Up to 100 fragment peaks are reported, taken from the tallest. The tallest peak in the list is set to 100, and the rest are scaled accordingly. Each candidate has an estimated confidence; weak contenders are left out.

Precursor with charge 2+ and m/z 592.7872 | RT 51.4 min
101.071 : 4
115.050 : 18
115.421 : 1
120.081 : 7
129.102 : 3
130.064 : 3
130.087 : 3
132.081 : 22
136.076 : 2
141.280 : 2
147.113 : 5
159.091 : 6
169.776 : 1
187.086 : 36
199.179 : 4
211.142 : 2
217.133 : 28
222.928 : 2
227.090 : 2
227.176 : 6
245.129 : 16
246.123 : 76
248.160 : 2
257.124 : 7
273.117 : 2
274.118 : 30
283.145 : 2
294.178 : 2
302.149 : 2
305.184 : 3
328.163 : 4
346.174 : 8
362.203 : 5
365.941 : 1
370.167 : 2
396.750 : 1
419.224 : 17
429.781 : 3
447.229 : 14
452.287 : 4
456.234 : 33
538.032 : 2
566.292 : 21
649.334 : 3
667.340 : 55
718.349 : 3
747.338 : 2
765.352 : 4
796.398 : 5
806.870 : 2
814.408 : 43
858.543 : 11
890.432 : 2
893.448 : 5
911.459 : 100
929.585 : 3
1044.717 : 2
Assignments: 147.113 y1 +K; 248.160 y2 +T; 362.203 y3 +N; 419.224 y4 +G; 566.292 y5 +F; 667.340 y6 +T; 814.408 y7 +F; 911.459 y8 +P; 456.234 y8++; 129.102 y1-H2O; 130.087 y1-NH3; 649.334 y6-H2O; 796.398 y7-H2O; 893.448 y8-H2O; 447.229 y8-H2O++; 217.133 int(PF-CO); 245.129 int(PF); 273.117 int(GNT); 328.163 int(PFT-H2O); 346.174 int(PFT); 120.081 F immonium
Possible peptides:
1) [Carbamyl]-TEPFTFGNTK | 0.90
Modified residues: carbamylation on the N-terminus | Calculated monoisotopic mass: 1183.5510 Da | Mass error: +7.5 ppm | Backbone bonds with an ion: 8 of 9 | Protein match: Mastermind-like domain-containing protein 1 (MAMLD1, Q13495) | Location: 534-543 | Species: Homo sapiens

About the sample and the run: Species of origin: Homo sapiens. The fragmentation method was HCD.